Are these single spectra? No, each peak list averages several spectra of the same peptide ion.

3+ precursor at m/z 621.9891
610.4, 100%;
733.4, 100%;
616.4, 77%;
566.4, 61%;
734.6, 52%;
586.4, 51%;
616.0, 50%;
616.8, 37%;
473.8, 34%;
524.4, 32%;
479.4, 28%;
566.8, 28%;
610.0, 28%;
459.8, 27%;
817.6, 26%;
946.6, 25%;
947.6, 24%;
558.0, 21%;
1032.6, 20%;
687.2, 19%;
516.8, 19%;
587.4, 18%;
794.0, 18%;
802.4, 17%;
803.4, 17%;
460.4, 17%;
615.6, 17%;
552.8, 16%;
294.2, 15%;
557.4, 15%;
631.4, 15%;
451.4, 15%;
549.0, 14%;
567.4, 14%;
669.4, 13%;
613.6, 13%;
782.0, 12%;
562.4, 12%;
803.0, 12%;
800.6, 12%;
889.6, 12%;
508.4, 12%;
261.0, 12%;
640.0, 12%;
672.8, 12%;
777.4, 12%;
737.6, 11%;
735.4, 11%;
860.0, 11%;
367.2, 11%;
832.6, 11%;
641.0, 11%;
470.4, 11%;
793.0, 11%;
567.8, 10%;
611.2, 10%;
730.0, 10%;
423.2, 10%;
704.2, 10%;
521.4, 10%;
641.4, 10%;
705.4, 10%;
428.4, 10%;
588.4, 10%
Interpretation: IFTVENLTGGVFYEFK
Assignment confidence: 99%
Not ruled out: n/a
Mods: none | Elemental formula: C90H130N18O25 | Calculated mass: 1862.9455 Da
Ions assigned:
y2 294.2
y3 423.2
b8^2 459.8
y8^2 473.8
b10^2 516.8
y9^2 524.4
a5 562.4
b11^2 566.4
y4 586.4
y4 M+1 587.4
p-18^3 616.4
b12^2 640.0
y5 733.4
y5 M+1 734.6
y14^2 802.4
b7 817.6
y6 832.6
y7 889.6
y8 946.6
b10 1032.6

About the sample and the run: The sample originates from Danio rerio. Peptides were fragmented with CID. Fragments were measured at unit resolution, so match them within 0.5 m/z.